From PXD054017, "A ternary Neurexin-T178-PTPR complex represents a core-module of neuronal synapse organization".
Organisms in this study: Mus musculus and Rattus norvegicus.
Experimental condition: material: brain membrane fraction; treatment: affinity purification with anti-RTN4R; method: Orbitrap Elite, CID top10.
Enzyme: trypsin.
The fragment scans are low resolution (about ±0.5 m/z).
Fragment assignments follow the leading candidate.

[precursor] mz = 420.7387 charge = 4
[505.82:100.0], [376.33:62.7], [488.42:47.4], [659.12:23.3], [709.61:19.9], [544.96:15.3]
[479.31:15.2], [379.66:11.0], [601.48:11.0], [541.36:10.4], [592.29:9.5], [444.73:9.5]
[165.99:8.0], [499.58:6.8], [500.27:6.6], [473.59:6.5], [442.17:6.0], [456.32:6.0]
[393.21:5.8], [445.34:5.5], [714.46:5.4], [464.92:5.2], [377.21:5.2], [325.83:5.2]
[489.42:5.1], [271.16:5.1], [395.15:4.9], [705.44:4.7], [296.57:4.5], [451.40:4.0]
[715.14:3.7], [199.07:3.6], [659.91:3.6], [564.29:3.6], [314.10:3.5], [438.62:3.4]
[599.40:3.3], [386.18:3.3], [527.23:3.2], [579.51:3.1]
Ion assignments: 165.99 b1 | 376.33 y6^2 | 444.73 y7^2 | 479.31 b4 or y8-H2O^2 | 488.42 y8^2 | 505.82 y13^3 | 541.36 y4 | 544.96 y9^2 | 592.29 b5 | 601.48 y10^2 | 659.12 y11^2 | 705.44 b6 | 709.61 y12^2
Proposed peptides: {"[Formyl]-HPTDLLSHPLPLRR": 0.80}